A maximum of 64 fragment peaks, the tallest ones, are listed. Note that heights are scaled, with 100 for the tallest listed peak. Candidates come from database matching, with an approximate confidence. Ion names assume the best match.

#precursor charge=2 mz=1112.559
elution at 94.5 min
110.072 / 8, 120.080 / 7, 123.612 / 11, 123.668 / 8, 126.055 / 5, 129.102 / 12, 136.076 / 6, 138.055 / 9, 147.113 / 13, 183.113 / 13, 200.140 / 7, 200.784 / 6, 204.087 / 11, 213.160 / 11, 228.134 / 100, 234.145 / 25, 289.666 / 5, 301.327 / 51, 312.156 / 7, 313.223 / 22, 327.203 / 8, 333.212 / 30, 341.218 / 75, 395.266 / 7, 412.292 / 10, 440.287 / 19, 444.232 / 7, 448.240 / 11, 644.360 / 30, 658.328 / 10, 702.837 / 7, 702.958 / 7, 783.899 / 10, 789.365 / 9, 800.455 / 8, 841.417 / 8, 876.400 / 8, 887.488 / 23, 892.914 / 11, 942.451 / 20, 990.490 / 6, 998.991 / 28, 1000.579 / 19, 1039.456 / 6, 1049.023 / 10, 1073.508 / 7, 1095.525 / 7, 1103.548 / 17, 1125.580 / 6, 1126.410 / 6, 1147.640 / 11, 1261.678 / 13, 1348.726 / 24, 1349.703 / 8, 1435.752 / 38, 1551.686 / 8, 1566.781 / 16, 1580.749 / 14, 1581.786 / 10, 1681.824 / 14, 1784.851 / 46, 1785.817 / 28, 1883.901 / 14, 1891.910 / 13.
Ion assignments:
mz,ion
147.11,y1
234.15,y2
333.21,y3
448.24,y4
644.36,y6
800.46,y7
887.49,y8
1000.58,y9
1147.64,y10
1261.68,y11
1348.73,y12
1435.75,y13
1566.78,y14
783.90,y14++
1681.82,y15
841.42,y15++
1784.85,y16
892.91,y16++
1883.90,y17
942.45,y17++
998.99,y18++
228.13,b3
341.22,b4
440.29,b5
658.33,b7
789.37,b8
876.40,b9
1580.75,b15
1891.91,b18
129.10,y1-H2O
990.49,y18-NH3++
200.14,a3
313.22,a4
412.29,a5
1103.55,parent-H2O++
213.16,internal VL
312.16,internal PVD
120.08,F immonium
First choice: GAVLVCDMSSNFLSRPVDVSK (near certain)
Modified residues: none | Molecular formula: C95H158N26O31S2 | Calculated monoisotopic mass: 2223.1028 Da | Cleavages seen: 17 of 20 | Measured neutral mass: 2223.103 Da | Residues the ladder does not order: G1-V3, P16-V17

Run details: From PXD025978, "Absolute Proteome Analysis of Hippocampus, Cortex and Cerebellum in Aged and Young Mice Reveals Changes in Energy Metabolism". The sample is from Mus musculus. Sample conditions: strain: C57BL/10J; extract: SDS lysate, MED FASP LysC and trypsin digest. The proteins were cleaved with trypsin. Mass spectrometer: Q Exactive HF. Fragmentation method: HCD.